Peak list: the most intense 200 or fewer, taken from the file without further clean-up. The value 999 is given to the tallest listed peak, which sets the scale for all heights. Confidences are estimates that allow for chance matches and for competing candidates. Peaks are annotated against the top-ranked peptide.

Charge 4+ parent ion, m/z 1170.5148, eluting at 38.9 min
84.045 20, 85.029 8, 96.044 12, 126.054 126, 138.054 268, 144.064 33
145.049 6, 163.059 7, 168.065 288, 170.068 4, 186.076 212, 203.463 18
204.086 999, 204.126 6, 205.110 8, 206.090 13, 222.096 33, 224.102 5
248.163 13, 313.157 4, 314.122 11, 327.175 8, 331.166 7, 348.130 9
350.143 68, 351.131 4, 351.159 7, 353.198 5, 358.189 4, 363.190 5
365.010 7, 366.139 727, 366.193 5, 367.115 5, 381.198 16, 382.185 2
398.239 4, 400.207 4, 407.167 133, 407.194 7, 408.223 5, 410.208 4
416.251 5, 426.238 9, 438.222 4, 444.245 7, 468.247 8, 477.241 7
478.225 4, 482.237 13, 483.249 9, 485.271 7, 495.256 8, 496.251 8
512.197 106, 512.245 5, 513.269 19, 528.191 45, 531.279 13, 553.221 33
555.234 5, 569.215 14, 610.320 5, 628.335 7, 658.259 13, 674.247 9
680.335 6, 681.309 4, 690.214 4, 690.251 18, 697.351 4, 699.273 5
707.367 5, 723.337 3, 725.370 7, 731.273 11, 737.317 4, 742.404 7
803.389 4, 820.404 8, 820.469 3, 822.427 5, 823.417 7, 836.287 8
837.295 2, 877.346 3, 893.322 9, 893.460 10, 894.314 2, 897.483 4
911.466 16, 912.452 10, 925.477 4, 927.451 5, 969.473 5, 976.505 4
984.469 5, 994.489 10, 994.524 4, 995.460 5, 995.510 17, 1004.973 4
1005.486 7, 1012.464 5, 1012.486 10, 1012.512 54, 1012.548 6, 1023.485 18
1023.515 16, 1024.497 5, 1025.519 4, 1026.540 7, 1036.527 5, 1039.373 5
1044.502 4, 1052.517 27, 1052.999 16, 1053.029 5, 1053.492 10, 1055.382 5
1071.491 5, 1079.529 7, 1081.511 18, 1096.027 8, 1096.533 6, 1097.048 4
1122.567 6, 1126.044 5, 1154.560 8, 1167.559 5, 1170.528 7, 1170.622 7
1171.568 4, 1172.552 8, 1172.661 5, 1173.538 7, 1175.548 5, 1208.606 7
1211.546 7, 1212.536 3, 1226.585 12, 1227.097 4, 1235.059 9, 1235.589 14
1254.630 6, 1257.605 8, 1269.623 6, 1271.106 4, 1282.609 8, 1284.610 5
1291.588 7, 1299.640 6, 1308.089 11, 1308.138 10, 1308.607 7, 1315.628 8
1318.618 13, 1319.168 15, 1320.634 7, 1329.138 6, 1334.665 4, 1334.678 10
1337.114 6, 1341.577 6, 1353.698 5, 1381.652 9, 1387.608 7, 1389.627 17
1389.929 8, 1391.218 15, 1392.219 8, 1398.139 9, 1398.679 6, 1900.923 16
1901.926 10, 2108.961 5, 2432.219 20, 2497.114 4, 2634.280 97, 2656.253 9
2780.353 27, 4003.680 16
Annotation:
- y2, 248.163
- y17, 1900.923
- y18++, 994.489
- b6, 531.279
- b9, 911.466
- b10, 1012.512
- b6-H2O, 513.269
- b9-H2O, 893.460
- b14-H2O, 1334.678
- HexNAc fragment oxonium, 138.054
- HexNAc fragment oxonium, 144.064
- HexNAc-2H2O oxonium, 168.065
- HexNAc-H2O oxonium, 186.076
- HexNAc oxonium, 204.086
- HexHexNAc oxonium, 366.139
- HexHexNAcFuc oxonium, 512.197
- Hex2HexNAc oxonium, 528.191
- Y1, 2634.280
- Y1+Fuc, 2780.353
- y17 13C, 1901.926
Peptide call: SVGSLSPPWTPGSVC[Carbamidomethyl]VPFVNDTK, glycosylated (about 2247 Da of glycan, composition uncertain), taking the precursor as the M+1 isotope peak - 0.90
Precursor neutral mass: 4678.030 Da

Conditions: Organism(s): Schistosoma haematobium. The sample: run type: fraction series; strain: Egyptian strain; extract: OFFGEL fraction, trypsin digest; fraction: 9. The proteins underwent trypsin digestion. Run on TripleTOF 5600.